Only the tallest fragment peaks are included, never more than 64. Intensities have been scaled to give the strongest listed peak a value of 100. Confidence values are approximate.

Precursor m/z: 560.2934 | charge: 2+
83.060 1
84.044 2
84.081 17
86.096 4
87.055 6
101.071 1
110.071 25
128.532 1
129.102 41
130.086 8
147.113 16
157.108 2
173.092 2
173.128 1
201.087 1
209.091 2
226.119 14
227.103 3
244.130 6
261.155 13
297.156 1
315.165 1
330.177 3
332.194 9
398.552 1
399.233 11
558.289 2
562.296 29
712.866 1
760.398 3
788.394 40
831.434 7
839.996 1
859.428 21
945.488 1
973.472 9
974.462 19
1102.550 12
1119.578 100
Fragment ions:
immonium E-18: 84.044
immonium K-17: 84.081
immonium L/I: 86.096
immonium N: 87.055
y1-18: 129.102
y1-17: 130.086
y1: 147.113
y2-17: 244.130
y2: 261.155
y3-17: 315.165
b5(2+): 330.177
y3: 332.194
b3: 399.233
y5: 558.289
b4: 562.296
a6: 760.398
b6: 788.394
a7: 831.434
b7: 859.428
b8: 973.472
precursor: 1119.578
Match: RIEYPEANK
Confidence: 0.99
Mods: none; Source protein: Inosine-5'-monophosphate dehydrogenase (guaB, P56088); Protein's organism: Helicobacter pylori

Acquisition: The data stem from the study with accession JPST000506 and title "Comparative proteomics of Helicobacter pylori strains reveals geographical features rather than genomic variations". Sample details: organism: Helicobacter pylori. Proteolysis was carried out with trypsin.